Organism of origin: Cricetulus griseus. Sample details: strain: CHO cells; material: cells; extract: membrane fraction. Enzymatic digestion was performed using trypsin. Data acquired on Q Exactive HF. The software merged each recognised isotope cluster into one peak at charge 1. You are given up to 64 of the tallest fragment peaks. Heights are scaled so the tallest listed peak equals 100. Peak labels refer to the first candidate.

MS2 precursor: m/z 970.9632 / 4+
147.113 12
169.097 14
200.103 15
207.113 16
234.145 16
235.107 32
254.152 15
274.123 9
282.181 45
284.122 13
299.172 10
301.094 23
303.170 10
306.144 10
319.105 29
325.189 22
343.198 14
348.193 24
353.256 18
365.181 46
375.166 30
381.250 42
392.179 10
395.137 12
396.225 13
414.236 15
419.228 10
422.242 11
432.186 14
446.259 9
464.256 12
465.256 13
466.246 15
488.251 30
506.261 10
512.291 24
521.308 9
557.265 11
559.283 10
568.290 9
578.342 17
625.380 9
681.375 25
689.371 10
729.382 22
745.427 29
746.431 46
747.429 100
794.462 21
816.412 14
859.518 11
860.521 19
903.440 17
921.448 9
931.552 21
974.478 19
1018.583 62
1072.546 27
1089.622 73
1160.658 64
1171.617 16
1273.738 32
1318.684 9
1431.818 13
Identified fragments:
mz,ion
1072.546,b9+
681.375,b6+
729.382,y7+
794.462,b7+
974.478,y10+
903.440,y9+
1171.617,b10+
816.412,y8+
147.113,y1+
446.259,y4+
1318.684,b11+
568.290,b5+
Peptide: HGYPLILYDVFPDAC[+57.0215]KEFQEAGEQVASSPADVAEK
Confidence: 90%
Runners-up: none
Chemical formula: C174H258N42O57S; Calculated mass: 3879.8302 Da; Mass error: -1.7 ppm; Bond coverage: 12 of 34; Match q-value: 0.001; Precursor neutral mass: 3879.824 Da